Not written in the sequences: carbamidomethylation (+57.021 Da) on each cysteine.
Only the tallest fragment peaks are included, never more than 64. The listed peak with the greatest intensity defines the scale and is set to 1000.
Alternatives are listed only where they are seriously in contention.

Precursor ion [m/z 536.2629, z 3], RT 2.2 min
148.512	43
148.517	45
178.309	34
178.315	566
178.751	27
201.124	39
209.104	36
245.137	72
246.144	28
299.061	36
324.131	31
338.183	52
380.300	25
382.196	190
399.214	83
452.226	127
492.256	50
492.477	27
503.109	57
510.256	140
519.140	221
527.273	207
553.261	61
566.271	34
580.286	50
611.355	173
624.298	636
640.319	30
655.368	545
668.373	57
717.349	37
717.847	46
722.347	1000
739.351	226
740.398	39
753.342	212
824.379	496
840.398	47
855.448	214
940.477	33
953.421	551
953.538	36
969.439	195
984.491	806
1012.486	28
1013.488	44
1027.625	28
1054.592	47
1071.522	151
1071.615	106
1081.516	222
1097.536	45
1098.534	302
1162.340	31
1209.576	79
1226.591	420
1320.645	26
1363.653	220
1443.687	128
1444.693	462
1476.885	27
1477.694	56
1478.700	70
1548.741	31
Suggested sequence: FHPQKEAENQHNK
Chance of being right: 0.99
Also possible: nothing close
Modified residues: none
Elemental formula: C69H103N23O22
Calculated monoisotopic mass: 1605.7648 Da
Mass error: +1.3 ppm
Share of listed intensity explained: 74%
Backbone bonds with an ion: 11 of 12
Precursor neutral mass: 1605.767 Da
Annotated peaks:
245.137	z2
246.144	z2+H
382.196	z3
399.214	c3
527.273	c4
624.298	z5
640.319	y5
655.368	c5
722.347	z12^2+
739.351	c12^2+
753.342	z6
824.379	z7
840.398	y7
855.448	c7
953.421	z8
969.439	y8
984.491	c8
1081.516	b9
1097.536	y9
1098.534	c9
1209.576	b10
1226.591	c10
1363.653	c11
1443.687	z12
1444.693	z12+H
1477.694	c12
1478.700	c12 isotope

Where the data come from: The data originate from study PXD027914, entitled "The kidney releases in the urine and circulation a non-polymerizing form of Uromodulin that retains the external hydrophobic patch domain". The sample is from Homo sapiens. Recorded for this sample: method: Orbitrap Fusion Lumos, trypsin digest, EThcD. Proteolysis: trypsin. Fragmentation technique: EThcD.